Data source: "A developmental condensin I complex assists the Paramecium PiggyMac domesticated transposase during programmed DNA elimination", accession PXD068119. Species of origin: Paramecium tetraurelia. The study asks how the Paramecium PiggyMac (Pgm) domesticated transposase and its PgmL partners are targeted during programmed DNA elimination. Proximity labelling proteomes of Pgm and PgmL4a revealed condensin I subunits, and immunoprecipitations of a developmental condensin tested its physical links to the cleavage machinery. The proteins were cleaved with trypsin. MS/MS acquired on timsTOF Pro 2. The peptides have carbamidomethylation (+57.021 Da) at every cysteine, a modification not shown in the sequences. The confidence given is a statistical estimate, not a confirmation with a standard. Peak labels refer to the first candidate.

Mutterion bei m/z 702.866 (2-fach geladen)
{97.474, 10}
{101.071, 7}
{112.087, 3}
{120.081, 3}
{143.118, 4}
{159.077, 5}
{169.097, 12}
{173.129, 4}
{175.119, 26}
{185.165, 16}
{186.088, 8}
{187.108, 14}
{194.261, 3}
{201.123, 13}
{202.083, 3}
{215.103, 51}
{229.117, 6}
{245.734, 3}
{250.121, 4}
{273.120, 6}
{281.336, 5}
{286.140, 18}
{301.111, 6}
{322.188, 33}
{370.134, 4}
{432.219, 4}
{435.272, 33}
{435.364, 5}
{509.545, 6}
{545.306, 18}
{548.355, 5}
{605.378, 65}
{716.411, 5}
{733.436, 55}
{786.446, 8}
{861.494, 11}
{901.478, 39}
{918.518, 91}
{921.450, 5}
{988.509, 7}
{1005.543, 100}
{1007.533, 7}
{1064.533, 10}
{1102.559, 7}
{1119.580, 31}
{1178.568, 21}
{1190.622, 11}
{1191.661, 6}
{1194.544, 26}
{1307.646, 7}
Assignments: 175.119 is y1 | 322.188 is y2 | 435.272 is y3 | 548.355 is y4 | 605.378 is y5 | 733.436 is y6 | 861.494 is y7 | 918.518 is y8 | 1005.543 is y9 | 1190.622 is y11 | 215.103 is b2 | 286.140 is b3 | 716.411 is y6-NH3 | 1102.559 is y10-NH3 | 187.108 is a2 | 186.088 is int AN | 202.083 is int NS | 273.120 is int ANS | 101.071 is immonium Q | 112.087 is immonium R-NH3 | 120.081 is immonium F
Call: VDANSGQQGLLFR (prob. 99%)
Mods: none
Formula: C60H97N19O20
Theoretical neutral mass: 1403.7157 Da
Matched intensity: 65%
Residues the ladder does not order: V1-D2